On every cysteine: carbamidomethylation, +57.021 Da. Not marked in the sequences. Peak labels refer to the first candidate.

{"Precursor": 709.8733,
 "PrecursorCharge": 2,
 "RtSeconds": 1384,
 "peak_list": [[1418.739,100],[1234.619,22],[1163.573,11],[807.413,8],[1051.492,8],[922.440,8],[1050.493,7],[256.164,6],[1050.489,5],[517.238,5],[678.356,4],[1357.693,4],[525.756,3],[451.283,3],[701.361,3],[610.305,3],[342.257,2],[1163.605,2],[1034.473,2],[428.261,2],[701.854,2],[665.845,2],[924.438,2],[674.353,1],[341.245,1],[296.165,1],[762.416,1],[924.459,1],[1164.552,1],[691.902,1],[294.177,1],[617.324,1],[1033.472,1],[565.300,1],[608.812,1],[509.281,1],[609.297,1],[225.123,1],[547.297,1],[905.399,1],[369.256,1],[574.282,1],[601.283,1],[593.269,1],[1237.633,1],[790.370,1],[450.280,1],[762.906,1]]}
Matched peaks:
256.16: b3
294.18: y2
369.26: b4
450.28: y3
517.24: y8-NH3²⁺
525.76: y8²⁺
547.30: y4-H2O
565.30: y4
608.81: y10-H2O²⁺
609.30: y10-NH3²⁺
665.85: y11-NH3²⁺
674.35: y11²⁺
701.36: p-NH3²⁺
790.37: y6-NH3
807.41: y6
905.40: y7-NH3
922.44: y7
1033.47: y8-NH3
1050.49: y8
1051.49: y8 M+1
1163.57: y9
1234.62: y10
1418.74: p
Shortlist:
- ALALQDQNDRFK	0.99
Modifications: none
Formula: C61H99N19O20
Calculated mass: 1417.7314 Da
Cleavages seen: 9 of 11
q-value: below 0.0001
Taxon: Caulobacter vibrioides
Measured neutral mass: 1417.732 Da
Stretches of unproven order: Q7-N8, F11-K12

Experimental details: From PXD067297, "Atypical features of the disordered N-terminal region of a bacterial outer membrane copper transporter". Sample species: Caulobacter vibrioides NA1000. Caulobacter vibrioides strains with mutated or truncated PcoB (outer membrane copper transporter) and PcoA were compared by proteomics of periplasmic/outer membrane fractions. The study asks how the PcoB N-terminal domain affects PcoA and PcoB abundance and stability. Experimental condition: strain: NA1000; medium: PYE. Protein cleavage by trypsin. Instrument = timsTOF Pro.